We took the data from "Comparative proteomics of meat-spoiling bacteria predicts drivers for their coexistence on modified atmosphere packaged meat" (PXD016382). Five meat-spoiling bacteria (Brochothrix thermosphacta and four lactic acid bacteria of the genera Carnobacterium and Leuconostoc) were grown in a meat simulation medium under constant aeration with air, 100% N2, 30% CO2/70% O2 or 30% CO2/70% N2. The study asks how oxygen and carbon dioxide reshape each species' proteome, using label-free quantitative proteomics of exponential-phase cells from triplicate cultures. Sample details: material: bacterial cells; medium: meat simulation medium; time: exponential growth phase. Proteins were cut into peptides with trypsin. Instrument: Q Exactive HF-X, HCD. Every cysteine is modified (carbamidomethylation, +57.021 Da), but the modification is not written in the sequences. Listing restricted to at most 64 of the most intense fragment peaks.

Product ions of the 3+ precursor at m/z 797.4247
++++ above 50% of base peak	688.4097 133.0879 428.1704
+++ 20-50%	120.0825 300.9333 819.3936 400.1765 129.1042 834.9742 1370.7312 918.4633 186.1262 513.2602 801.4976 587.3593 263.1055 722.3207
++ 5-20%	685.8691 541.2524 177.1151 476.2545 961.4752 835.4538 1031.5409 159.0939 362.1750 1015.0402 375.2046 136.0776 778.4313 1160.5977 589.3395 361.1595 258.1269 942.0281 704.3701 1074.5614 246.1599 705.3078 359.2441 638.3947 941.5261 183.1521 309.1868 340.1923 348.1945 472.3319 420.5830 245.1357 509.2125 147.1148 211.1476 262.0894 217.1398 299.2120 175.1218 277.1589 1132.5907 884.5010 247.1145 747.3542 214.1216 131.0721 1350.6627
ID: FDVM[Oxidation]NVIGKPLELVDDLTGNGK
Certainty: firm
Mods: oxidation on M4 | Chemical formula: C105H172N26O35S | Explained intensity: 46% | Protein's organism: Carnobacterium divergens | Observed mass: 2389.252 Da | Order taken from the database: F1-D2, G8-K9, P10-L11, G19-G21
Fragment annotation: y_1 147.1148 | y_4 375.2046 | y_5 476.2545 | y_6 589.3395 | y_7 704.3701 | y_8 819.3936 | y_9 918.4633 | y_10 1031.5409 | y_11 1160.5977 | y_13 1370.7312 | y_13++ 685.8691 | y_15++ 778.4313 | y_16++ 834.9742 | y_17++ 884.5010 | y_18++ 941.5261 | y_19++ 1015.0402 | b_2 263.1055 | b_3 362.1750 | b_4 509.2125 | b_6 722.3207 | y_1-H2O 129.1042 | y_2-H2O 186.1262 | b_6-NH3 705.3078 | b_15-NH3++ 835.4538 | int(IGK) 299.2120 | int(PLE) 340.1923 | int(VM[Oxidation]N) 361.1595 | immonium F 120.0825 | y_18++ 13C 942.0281